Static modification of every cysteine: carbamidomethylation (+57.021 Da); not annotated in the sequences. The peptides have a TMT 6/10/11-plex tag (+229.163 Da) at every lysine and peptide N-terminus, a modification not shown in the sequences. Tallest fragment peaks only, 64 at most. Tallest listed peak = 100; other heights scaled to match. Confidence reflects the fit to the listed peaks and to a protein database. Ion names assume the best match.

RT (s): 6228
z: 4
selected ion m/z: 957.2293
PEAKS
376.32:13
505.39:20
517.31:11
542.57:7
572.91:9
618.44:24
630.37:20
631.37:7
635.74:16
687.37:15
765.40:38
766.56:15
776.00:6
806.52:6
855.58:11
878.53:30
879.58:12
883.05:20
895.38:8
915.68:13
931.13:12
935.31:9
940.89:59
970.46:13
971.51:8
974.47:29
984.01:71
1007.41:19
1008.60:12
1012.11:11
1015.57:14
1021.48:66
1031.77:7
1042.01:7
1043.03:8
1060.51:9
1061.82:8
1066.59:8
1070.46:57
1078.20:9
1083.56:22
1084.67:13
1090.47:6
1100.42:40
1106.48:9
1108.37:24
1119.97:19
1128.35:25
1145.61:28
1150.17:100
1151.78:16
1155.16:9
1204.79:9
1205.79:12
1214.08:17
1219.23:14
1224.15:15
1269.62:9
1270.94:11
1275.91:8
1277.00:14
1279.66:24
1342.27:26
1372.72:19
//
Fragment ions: 376.32 -> y1+ | 505.39 -> y2+ | 618.44 -> y3+ | 765.40 -> y4+ | 878.53 -> y5+ | 572.91 -> y7++ | 974.47 -> y14++ | 1031.77 -> y15++ | 1100.42 -> y16++ | 1214.08 -> y18++ | 517.31 -> b3+ | 630.37 -> b4+ | 687.37 -> b5+ | 970.46 -> b8+ | 1083.56 -> b9+ | 1269.62 -> b10+ | 883.05 -> b14++ | 940.89 -> b15++ | 1070.46 -> b17++ | 1119.97 -> b18++ | 1155.16 -> b19++ | 1219.23 -> b20++ | 631.37 -> b4+ iso1 | 766.56 -> y4+ iso1 | 879.58 -> y5+ iso1 | 971.51 -> b8+ iso1 | 1084.67 -> b9+ iso1
Interpretation: STVIGPGELWMQVDDCVVAQNMHELFLEK + a sodium ion in place of a proton (+21.982 Da) (site open) 0.90
From protein: Insulin receptor substrate 4 (IRS4, O14654) | Location: 299-327 | Species: Homo sapiens | Neutral mass: 3824.888 Da

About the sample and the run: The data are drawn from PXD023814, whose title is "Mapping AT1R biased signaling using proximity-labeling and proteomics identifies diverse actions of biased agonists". The biological source of the sample is Homo sapiens. Conditions of this sample: material: cells (streptavidin-enriched proximity-labeled proteins); genotype: doxycycline-inducible AT1R-APEX overexpression; extract: biotin-streptavidin enrichment; method: TMT multiplexed labeling, Orbitrap. The proteins underwent trypsin digestion. Peptide fragmentation: CID. Fragment tolerance: 0.5 m/z.